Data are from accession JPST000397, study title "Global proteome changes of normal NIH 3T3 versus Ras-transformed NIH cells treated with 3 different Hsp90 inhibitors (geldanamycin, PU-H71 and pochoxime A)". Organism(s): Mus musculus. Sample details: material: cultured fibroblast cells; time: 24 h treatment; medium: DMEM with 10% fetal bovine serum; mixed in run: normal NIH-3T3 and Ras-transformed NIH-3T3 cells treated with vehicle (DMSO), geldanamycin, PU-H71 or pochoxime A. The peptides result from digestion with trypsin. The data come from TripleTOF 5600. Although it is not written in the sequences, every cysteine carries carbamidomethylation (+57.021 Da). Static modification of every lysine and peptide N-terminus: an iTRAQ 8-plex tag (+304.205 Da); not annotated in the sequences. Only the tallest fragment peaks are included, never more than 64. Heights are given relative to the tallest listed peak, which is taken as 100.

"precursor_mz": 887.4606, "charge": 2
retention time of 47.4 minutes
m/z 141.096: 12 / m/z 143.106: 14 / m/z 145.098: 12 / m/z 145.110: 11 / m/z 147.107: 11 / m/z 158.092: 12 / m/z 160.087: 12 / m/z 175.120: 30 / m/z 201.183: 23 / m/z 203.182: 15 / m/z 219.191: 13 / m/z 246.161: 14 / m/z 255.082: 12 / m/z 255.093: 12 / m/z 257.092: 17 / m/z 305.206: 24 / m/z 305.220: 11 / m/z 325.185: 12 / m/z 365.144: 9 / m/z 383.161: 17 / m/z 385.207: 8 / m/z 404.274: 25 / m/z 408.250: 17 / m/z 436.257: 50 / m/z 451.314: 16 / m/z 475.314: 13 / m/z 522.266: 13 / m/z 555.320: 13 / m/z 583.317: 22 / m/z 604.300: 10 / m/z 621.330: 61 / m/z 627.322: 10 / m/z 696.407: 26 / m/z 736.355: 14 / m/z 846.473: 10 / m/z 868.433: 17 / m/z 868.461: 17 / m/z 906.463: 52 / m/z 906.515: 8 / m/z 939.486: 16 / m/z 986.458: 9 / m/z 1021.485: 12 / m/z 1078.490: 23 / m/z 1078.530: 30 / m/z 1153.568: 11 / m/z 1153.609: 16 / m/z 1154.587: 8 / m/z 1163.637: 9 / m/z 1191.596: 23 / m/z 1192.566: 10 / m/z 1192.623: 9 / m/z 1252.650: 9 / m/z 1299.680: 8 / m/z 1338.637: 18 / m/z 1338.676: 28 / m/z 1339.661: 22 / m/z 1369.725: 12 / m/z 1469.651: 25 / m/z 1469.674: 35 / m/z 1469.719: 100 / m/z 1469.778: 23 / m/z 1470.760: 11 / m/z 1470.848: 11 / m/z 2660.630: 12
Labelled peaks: y1 (175.120), y4 (522.266), y5 (621.330), y6 (736.355), y8 (906.463), y9 (1021.485), y10 (1078.530), y11 (1191.596), y12 (1338.676), b1 (436.257), b2 (583.317), b3 (696.407), b5 (868.461), b6 (939.486), b8 (1153.568), b9 (1252.650), y1-NH3 (158.092), y5-NH3 (604.300), a1 (408.250), a2 (555.320), int AVDV (385.207)
Putative peptide: MFLGDAVDVFEAR
Probability correct: 99%
Calculated mass: 1772.9074 Da; Precursor error: -0.4 ppm; Share of listed intensity explained: 40%